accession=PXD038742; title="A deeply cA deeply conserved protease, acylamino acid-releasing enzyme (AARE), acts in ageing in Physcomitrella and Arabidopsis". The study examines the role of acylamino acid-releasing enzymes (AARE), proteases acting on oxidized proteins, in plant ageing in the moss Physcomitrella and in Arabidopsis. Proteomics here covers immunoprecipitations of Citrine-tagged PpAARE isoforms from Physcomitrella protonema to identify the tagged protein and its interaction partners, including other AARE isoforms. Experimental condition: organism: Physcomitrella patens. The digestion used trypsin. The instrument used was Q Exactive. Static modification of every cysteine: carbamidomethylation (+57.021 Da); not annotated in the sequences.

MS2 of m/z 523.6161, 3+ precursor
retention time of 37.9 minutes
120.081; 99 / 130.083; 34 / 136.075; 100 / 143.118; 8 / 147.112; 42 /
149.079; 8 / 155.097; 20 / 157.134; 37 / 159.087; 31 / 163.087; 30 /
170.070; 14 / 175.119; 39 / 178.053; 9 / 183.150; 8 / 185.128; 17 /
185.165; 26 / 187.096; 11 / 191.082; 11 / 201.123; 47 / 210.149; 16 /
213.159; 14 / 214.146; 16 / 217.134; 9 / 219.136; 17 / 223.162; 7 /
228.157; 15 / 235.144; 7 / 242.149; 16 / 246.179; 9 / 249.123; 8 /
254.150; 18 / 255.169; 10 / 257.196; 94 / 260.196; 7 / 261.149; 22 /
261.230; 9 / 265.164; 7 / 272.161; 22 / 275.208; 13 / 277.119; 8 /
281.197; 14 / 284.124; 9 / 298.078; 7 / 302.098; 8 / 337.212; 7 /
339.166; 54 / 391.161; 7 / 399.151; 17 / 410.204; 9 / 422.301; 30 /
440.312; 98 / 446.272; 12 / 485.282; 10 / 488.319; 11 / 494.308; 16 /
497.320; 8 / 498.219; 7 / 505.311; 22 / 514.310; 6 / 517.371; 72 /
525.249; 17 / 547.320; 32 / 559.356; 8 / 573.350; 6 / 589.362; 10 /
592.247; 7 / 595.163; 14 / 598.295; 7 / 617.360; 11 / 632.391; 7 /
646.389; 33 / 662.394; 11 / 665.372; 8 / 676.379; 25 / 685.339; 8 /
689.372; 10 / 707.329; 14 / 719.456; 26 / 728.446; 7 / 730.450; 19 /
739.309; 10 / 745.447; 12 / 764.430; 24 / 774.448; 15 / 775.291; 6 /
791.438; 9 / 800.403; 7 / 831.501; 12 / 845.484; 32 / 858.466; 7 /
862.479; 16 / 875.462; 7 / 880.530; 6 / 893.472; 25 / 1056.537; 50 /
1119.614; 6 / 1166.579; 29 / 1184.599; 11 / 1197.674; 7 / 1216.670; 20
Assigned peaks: 120.081 is immonium F, 136.075 is immonium Y, 147.112 is y1, 201.123 is b2, 254.150 is b3-18, 257.196 is y2-18, 272.161 is b3, 275.208 is y2, 391.161 is internal-FEN, 488.319 is y4, 617.360 is y5, 764.430 is y6, 875.462 is y7-18, 893.472 is y7, 1056.537 is y8, 1166.579 is y9-18, 1184.599 is y9
Assignment: LSALQYEFENVKK 99%
Mods: none; Molecular formula: C72H113N17O22; Precursor error: +1.2 ppm; Backbone bonds with an ion: 10 of 12; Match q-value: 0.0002; Source protein: Predicted protein (LOC112280123, A9U5D1); Neutral mass: 1567.826 Da